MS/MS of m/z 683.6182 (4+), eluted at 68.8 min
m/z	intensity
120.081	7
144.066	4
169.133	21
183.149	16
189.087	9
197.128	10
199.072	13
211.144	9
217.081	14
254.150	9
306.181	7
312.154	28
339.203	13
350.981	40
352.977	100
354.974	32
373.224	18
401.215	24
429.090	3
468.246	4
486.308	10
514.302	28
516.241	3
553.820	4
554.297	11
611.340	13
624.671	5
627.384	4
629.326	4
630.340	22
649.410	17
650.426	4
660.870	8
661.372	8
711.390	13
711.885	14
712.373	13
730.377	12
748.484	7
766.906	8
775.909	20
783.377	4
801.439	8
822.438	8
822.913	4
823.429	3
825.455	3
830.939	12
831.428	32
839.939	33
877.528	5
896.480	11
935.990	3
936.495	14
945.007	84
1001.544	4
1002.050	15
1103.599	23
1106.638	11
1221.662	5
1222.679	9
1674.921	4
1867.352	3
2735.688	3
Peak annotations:
649.41  y5
748.48  y6
877.53  y7
1106.64  y9
553.82  y9 2+
1221.66  y10
611.34  y10 2+
660.87  y11 2+
711.39  y12 2+
775.91  y13 2+
839.94  y14 2+
896.48  y15 2+
945.01  y16 2+
630.34  y16 3+
1001.54  y17 2+
1103.60  y19 2+
801.44  y21 3+
217.08  b2
730.38  b7
766.91  y13-H2O 2+
830.94  y14-H2O 2+
831.43  y14-NH3 2+
935.99  y16-H2O 2+
936.50  y16-NH3 2+
199.07  b2-H2O
312.15  b3-H2O
712.37  b7-H2O
825.46  b8-H2O
189.09  a2
169.13  int PV-CO
183.15  int LP-CO
197.13  int PV
211.14  int LP
254.15  int PVG
339.20  int PIQ
401.22  int PVGF
468.25  int PIQE
514.30  int PVGFI
120.08  imm(F)
661.37  y11 2+ isotope
Possible peptides:
#1 DTLPVGFIPIQETVDTQEVAFRKK [99%]
Mods: none; Calculated monoisotopic mass: 2730.4592 Da; Mass error: -5.7 ppm; Backbone bonds with an ion: 15 of 23; Source protein: Multivesicular body subunit 12B (MVB12B, Q9H7P6); Position in protein: 121-144; Order taken from the database: D1-T2, P4-V5, G6-F7, T16-Q17, A20-K24

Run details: This sample is of Homo sapiens origin. The peptides come from proteins digested with trypsin. Fragmentation type: HCD.